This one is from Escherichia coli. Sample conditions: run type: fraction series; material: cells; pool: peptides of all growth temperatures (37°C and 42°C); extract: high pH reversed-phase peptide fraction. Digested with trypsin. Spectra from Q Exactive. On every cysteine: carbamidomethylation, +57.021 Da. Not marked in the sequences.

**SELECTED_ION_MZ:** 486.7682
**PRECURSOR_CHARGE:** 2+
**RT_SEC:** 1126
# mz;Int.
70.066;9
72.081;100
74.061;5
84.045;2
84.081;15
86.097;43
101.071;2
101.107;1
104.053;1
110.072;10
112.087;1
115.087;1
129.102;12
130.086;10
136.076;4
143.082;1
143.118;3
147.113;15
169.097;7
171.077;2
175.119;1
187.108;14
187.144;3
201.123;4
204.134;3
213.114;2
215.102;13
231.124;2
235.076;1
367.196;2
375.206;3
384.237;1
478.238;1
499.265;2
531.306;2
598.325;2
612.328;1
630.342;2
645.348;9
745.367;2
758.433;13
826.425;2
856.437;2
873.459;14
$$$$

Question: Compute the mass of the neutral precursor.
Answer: (m/z − 1.00728) × 2 = 971.522 Da.

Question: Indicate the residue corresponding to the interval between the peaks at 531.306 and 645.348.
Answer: The difference is 114.042, which corresponds to asparagine (N), residue mass 114.043.

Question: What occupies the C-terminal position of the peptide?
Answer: K, lysine.

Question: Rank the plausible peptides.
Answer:
* VDLNRPMK 0.99

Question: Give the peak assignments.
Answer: 70.07 (imm(P)), 72.08 (imm(V)), 84.08 (imm(K-NH3)), 86.10 (imm(L/I)), 101.11 (imm(K)), 104.05 (imm(M)), 112.09 (imm(R-NH3)), 129.10 (y1-H2O), 130.09 (y1-NH3), 147.11 (y1), 187.11 (a2), 215.10 (b2), 375.21 (y3), 384.24 (int LNR), 499.27 (int DLNR), 531.31 (y4), 598.33 (b5), 645.35 (y5), 758.43 (y6), 826.43 (b7), 856.44 (y7-NH3), 873.46 (y7)

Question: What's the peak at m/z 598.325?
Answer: Identity of m/z 598.325: b5 - the first 5 residues (VDLNR), charge 1+.

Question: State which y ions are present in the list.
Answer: y1, y3, y4, y5, y6 and y7.

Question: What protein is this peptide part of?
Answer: Fumarate hydratase class I, aerobic (fumA, Q8X4P8), residues 361 to 368; number of other genes with the same peptide: 2.